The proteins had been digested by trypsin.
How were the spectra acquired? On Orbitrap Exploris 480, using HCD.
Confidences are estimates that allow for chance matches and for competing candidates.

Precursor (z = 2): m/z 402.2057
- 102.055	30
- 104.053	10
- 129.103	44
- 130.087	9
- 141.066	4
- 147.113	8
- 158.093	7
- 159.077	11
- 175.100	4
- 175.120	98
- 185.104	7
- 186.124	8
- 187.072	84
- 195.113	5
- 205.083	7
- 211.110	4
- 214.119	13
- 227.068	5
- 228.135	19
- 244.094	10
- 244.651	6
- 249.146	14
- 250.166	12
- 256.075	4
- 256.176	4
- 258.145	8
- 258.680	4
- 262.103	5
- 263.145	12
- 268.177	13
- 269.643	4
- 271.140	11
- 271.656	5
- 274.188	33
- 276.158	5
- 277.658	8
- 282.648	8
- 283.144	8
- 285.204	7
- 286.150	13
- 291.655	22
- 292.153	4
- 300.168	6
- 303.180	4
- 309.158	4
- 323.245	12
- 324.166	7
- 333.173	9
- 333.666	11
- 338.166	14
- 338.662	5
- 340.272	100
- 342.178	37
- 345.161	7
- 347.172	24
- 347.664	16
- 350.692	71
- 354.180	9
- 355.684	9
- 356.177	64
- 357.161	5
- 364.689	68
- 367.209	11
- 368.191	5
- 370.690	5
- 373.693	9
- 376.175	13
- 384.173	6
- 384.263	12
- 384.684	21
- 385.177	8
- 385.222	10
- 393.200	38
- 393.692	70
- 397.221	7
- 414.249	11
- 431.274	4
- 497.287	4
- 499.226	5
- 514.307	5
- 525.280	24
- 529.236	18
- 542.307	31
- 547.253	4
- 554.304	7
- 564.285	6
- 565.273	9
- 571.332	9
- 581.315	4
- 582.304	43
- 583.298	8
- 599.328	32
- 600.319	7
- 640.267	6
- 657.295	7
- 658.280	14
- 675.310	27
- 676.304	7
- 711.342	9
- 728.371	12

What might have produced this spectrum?
  KREQGEG: very strong, 99%

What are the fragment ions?
| m/z | ion |
|---|---|
| 187.072 | y2-H2O+ |
| 393.692 | prec-NH3++ |
| 364.689 | b6++ |
| 356.177 | b6-NH3++ |
| 582.304 | b5-NH3+ |
| 393.200 | prec-H2O++ |
| 599.328 | b5+ |
| 542.307 | b4+ |
| 102.055 | imm. E |
| 675.310 | y6+ |
| 525.280 | b4-NH3+ |
| 291.655 | b5-NH3++ |
| 658.280 | y6-NH3+ |
| 268.177 | b2-NH3+ |
| 263.145 | b4-NH3++ |
| 728.371 | b6+ |
| 414.249 | b3+ |
| 244.094 | y3-H2O+ |
| 571.332 | a5+ |
| 355.684 | b6-H2O++ |
| 711.342 | b6-NH3+ |
| 205.083 | y2+ |
| 397.221 | b3-NH3+ |
| 285.204 | b2+ |
| 657.295 | y6-H2O+ |
| 300.168 | b5++ |
| 262.103 | y3+ |
| 271.656 | b4++ |
| 581.315 | b5-H2O+ |

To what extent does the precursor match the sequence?
The deviation from the calculated m/z of 402.2039 is +4.4 ppm.